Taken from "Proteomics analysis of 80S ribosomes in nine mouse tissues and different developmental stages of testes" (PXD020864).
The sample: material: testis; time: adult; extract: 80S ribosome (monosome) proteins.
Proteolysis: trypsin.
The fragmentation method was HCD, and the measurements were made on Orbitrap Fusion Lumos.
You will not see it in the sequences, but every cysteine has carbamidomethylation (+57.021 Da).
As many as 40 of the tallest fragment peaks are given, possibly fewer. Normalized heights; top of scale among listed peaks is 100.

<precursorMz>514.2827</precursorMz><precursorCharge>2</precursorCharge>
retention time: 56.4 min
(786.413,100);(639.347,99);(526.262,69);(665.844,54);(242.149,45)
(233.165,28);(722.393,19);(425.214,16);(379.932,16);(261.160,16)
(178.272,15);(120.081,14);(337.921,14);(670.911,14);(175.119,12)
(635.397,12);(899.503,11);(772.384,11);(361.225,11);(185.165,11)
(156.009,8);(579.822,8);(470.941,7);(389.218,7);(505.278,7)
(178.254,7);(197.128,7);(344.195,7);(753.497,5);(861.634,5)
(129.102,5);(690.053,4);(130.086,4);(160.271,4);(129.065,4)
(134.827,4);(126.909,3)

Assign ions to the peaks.
y1+ +R = 175.119, y3+ +SY = 425.214, y4+ +T = 526.262, y5+ +L = 639.347, y6+ +F = 786.413, y7+ +L = 899.503, b2+ +GA = 129.065, b3+ +L = 242.149, b4+ +F = 389.218, a4+ = 361.225, p-H2O++ = 505.278, internal-LF-CO = 233.165, internal-LF = 261.160, imm. F = 120.081

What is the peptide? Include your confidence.
- GALFLTSYR (confidence 99%)

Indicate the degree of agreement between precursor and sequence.
Calculation gives m/z 514.2822, hence an error of +1.0 ppm.

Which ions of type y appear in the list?
y1, y3, y4, y5, y6 and y7.